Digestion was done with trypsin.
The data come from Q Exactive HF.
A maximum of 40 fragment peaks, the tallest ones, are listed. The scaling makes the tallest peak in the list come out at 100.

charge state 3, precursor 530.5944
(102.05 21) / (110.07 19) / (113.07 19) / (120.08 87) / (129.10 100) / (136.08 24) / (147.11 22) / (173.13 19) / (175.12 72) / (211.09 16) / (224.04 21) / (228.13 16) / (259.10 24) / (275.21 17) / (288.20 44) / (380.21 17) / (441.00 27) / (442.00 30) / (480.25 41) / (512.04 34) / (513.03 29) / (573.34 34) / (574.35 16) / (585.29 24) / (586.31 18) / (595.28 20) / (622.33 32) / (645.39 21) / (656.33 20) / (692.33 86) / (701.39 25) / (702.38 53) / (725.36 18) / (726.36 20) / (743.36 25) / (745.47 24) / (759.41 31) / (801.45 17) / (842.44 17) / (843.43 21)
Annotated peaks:
| m/z | ion |
|---|---|
| 175.12 | y1 +R |
| 480.25 | y4 +SAF |
| 595.28 | y5 +D |
| 692.33 | y6 +P |
| 622.33 | b7 |
| 113.07 | b3-18(2+) |
| 102.05 | imm(E) |
| 120.08 | imm(F) |
Call: GGKPPANFEPDSAFR (good)
Calculated mass: 1588.7634 Da
Mass error: -1.3 ppm
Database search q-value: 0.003
Stretches of unproven order: G1-N7, F8-E9, S12-F14
Likely co-fragmented peptide: RGEIEASVVADAIKK (3+, m/z 529.30): y1 147.11, y2 275.21, b5 585.29, y6 645.39, b6 656.33, b7 743.36, b8 842.44